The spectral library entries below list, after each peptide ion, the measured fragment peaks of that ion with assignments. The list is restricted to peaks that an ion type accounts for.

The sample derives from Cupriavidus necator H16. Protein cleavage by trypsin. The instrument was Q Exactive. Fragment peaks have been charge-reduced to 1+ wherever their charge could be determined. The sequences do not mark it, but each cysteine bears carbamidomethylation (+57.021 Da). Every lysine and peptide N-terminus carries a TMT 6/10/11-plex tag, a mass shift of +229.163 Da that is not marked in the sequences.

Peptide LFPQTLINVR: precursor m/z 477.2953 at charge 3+
BEGIN PEAKS
120.082:38% [imm. F]
158.094:8% [y1-NH3]
175.120:30% [y1]
186.125:6% [NV-CO internal]
187.145:6% [TL-CO internal]
214.120:6% [NV internal]
215.140:5% [TL internal]
226.120:7% [PQ internal]
228.136:6% [IN internal]
230.172:35% [whole tag]
257.162:6% [y2-NH3]
274.188:5% [y2]
315.262:15% [a1]
343.257:56% [b1]
371.207:9% [y3-NH3]
388.233:20% [y3]
462.330:7% [a2]
490.326:100% [b2]
501.317:35% [y4]
614.402:15% [y5]
715.445:26% [b4]
END PEAKS
Probability: 99%